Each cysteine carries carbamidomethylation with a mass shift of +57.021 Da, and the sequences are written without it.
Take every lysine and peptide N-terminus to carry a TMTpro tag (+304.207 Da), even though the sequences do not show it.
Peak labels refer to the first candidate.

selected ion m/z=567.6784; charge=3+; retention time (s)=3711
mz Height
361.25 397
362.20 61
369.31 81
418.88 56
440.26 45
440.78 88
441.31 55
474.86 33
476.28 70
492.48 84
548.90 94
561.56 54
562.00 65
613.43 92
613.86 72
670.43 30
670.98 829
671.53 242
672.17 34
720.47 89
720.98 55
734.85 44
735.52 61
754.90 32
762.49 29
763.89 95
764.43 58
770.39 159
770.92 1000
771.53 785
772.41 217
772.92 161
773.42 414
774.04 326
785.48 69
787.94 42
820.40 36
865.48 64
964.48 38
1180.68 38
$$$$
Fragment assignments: {"y3": 361.25, "y4": 476.28, "y7": 865.48, "y8": 964.48, "b1++": 369.31, "b2++": 418.88, "b3++": 492.48, "b4++": 548.90, "b5++": 613.43, "b6++": 670.98, "b7++": 720.47, "b8++": 763.89, "precursor-H2O+++": 562.00, "y3 iso1": 362.20}
Candidate: KVFIEDVSR
Confidence in the match: 99%
Other contenders: -
Modified residues: only the fixed ones; Formula: C65[13C]14H131N15[15N]4O21; Precursor mass error: +0.9 ppm; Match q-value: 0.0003; Taxon: Homo sapiens; Neutral mass: 1700.013 Da; Order not shown by the fragments: none

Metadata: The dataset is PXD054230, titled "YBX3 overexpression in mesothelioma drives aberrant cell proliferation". Species of origin: Homo sapiens. Recorded for this sample: material: cultured cells; mixed conditions: mesothelioma patient-derived cell lines 7T, 8T, 13T and healthy primary control cells. The peptides come from proteins digested with trypsin. Note that the data were acquired on Orbitrap Fusion Lumos with CID fragmentation. Fragments were measured at unit resolution, so match them within 0.5 m/z.